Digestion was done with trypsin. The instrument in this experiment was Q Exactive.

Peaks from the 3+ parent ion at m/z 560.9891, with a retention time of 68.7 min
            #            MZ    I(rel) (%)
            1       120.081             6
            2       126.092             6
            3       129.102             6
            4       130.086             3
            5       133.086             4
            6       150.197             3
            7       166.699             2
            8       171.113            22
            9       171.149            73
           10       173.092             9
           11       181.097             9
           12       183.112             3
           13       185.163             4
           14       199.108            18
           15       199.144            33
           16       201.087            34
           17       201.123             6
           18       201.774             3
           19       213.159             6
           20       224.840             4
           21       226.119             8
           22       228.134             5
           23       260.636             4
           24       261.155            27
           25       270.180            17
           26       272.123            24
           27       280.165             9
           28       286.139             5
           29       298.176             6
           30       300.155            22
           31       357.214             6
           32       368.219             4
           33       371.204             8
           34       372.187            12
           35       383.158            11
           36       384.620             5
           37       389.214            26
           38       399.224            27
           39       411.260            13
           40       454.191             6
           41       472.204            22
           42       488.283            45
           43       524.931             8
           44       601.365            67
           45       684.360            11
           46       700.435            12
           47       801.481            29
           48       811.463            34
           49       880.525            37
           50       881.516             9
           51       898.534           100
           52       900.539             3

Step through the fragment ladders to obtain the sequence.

Precursor m/z 560.9891, charge 3+, neutral mass 1679.945 Da.

Reading the y ions from the C-terminus, with water plus a proton (19.018) as the start:
y2 261.155: +242.137 = maybe E + L/I, or K + N; order not shown
y3 389.214: +128.059 = Q
y4 488.283: +99.069 = V
y5 601.365: +113.082 = L/I
y6 700.435: +99.070 = V
y7 801.481: +101.046 = T
y8 898.534: +97.053 = P
Step from the final y ion to the whole peptide (MH+): 782.42 = an unread stretch

b series | from N-terminus | start H+ (1.007):
b2 199.144: +198.137 = a mass that would fit V + V
b3 270.180: +71.036 = A
b4 399.224: +129.044 = E

b 399.224 plus y 898.534 differs from the neutral mass plus two protons by 384.20 = an unread stretch

Combined: <198.137>AE<384.20>PTVLVQ<242.137>. These steps give only the mass of each gap. I and L are not distinguished.

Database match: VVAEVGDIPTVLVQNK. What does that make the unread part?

VV accounts for the 198.137 gap (calc. 198.137).
VGDI accounts for the 384.20 gap (calc. 384.201).
NK accounts for the 242.137 gap (calc. 242.138).
Calculated mass 1679.946 Da; observed 1679.945 Da.

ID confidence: 99%
Peaks accounted for: y(1)-18 at 129.102, y(1)-17 at 130.086, int. VA at 171.113, a(2) at 171.149, int. AE-28 at 173.092, int. PT-18 at 181.097, int. TV-18 at 183.112, int. VL-28 at 185.163, int. PT at 199.108, b(2) at 199.144, int. AE at 201.087, int. TV at 201.123, int. VL at 213.159, int. VQ at 228.134, y(2) at 261.155, b(3) at 270.180, int. VGD at 272.123, int. PTV-18 at 280.165, int. EVG at 286.139, int. PTV at 298.176, int. VAE at 300.155, y(3)-18 at 371.204, y(3)-17 at 372.187, y(3) at 389.214, b(4) at 399.224, int. IPTV at 411.260, y(4) at 488.283, y(5) at 601.365, y(6) at 700.435, y(7) at 801.481, y(8)-18 at 880.525, y(8)-17 at 881.516, y(8) at 898.534